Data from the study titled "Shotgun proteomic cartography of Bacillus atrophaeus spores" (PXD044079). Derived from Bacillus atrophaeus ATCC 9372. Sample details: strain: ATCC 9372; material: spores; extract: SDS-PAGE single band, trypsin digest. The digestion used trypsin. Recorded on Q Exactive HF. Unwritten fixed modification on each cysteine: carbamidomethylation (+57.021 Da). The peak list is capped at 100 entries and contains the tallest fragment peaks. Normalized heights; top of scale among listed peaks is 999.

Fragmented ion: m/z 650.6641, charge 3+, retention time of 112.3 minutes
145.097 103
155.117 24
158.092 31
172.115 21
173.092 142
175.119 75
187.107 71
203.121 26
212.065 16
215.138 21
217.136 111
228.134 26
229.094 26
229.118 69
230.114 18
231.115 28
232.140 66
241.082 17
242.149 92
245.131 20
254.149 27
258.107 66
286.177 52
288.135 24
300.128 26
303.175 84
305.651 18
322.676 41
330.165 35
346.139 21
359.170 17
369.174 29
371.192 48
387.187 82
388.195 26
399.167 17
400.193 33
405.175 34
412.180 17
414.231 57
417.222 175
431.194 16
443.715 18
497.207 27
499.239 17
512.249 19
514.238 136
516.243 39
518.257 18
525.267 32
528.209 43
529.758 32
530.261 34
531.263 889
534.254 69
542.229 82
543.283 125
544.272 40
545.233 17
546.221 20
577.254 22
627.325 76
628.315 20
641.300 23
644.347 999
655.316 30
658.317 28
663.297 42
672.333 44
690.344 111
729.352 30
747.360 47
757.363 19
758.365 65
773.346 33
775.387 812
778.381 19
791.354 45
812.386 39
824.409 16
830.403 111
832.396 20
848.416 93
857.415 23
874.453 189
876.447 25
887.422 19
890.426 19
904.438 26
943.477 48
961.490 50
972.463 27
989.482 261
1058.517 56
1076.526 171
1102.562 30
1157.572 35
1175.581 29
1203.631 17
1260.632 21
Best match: TAIQEFGTLDVMINNAGR
Confidence: very high, 99%
Competing matches: none found
Modifications: none
Formula: C83H136N24O28S
Calculated mass: 1948.9677 Da
Mass error: +1.4 ppm
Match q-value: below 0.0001
From protein: Glucose-1-dehydrogenase (BATR1942_20675, A0ABM5M4J9)
Taxon: Bacillus atrophaeus
Measured neutral mass: 1948.970 Da
Peak identities: 145.097 -> a2, 158.092 -> y1-NH3, 173.092 -> b2, 175.119 -> y1, 203.121 -> VM-CO internal, 215.138 -> TL internal, 217.136 -> MI-CO internal, 228.134 -> IN internal, 229.094 -> NN internal, 229.118 -> LD internal, 230.114 -> QE-CO internal, 231.115 -> VM internal, 232.140 -> y2, 242.149 -> IQ internal, 245.131 -> MI internal, 258.107 -> QE internal, 286.177 -> b3, 300.128 -> NNA internal, 303.175 -> y3, 322.676 -> y6²⁺, 330.165 -> TLD internal, 371.192 -> IQE internal, 387.187 -> GTLD internal, 388.195 -> y7²⁺, 400.193 -> y4-NH3, 405.175 -> QEF internal, 414.231 -> b4, 417.222 -> y4, 514.238 -> y5-NH3, 518.257 -> IQEF internal, 525.267 -> b5-H2O, 531.263 -> y5, 543.283 -> b5, 627.325 -> y6-NH3, 644.347 -> y6, 672.333 -> b6-H2O, 690.344 -> b6, 729.352 -> b7-H2O, 747.360 -> b7, 758.365 -> y7-NH3, 775.387 -> y7, 830.403 -> b8-H2O, 848.416 -> b8, 857.415 -> y8-NH3, 874.453 -> y8, 943.477 -> b9-H2O, 961.490 -> b9, 972.463 -> y9-NH3, 989.482 -> y9, 1058.517 -> b10-H2O, 1076.526 -> b10, 1102.562 -> y10, 1157.572 -> b11-H2O, 1175.581 -> b11, 1203.631 -> y11, 1260.632 -> y12